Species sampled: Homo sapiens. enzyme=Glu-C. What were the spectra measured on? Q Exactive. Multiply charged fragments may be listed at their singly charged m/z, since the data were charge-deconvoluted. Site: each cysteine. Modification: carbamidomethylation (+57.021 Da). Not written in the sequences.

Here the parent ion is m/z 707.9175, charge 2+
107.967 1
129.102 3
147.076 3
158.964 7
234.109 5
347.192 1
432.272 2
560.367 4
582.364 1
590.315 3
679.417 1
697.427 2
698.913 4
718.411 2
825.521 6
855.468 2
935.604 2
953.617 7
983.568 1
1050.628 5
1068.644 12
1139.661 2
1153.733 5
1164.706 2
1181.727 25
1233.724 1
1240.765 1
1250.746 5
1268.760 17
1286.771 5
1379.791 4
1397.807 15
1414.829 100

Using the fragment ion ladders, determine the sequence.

In neutral form, the 2+ precursor at m/z 707.9175 has a mass of 1413.820 Da.

y series | from C-terminus | start H2O + H+ (19.018):
y1 147.076: +128.058 = Q
y2 234.109: +87.033 = S
y3 347.192: +113.083 = L/I
y5 590.315: +243.123 = perhaps D + K, or R + S (order unknown)
y6 718.411: +128.096 = K
y7 855.468: +137.057 = H
y8 983.568: +128.100 = K
y9 1139.661: +156.093 = R
Last y ion to whole peptide (MH+): 275.17 = perhaps F + K (order unknown)

b ladder, read from the N-terminal end, beginning with a proton (1.007):
b? 432.272: +431.265 = residues left unassigned
b? 560.367: +128.095 = K
b? 697.427: +137.060 = H
b? 825.521: +128.094 = K
b? 953.617: +128.096 = K
b? 1068.644: +115.027 = D
b? 1181.727: +113.083 = L/I
b? 1268.760: +87.033 = S
From the end of the b ladder to the whole peptide (MH+, less water): 128.06 = Q

Reading, N- to C-terminus: <gap 275.17>RKHKKDLSQ (unresolved stretches are given as masses). L stands for leucine or isoleucine, which have the same mass.

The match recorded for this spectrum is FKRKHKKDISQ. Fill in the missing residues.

Gap 275.17 -> FK (275.163)
The peptide's calculated mass is 1413.820 Da.

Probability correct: 99%
Peak annotations:
precursor 1414.829
b9 1181.727
b10 1268.760
b8 1068.644
b7 953.617
b6 825.521
b10-H2O 1250.746
y2 234.109
a9 1153.733
b8-H2O 1050.628
precursor-H2O++ 698.913
b4 560.367
y1 147.076
y5 590.315
b9-NH3 1164.706
b7-H2O 935.604
b5 697.427
y6 718.411
y7 855.468
b3 432.272
y9 1139.661
b9-H2O++ 582.364
y8 983.568
b5-H2O 679.417
y3 347.192
a10 1240.765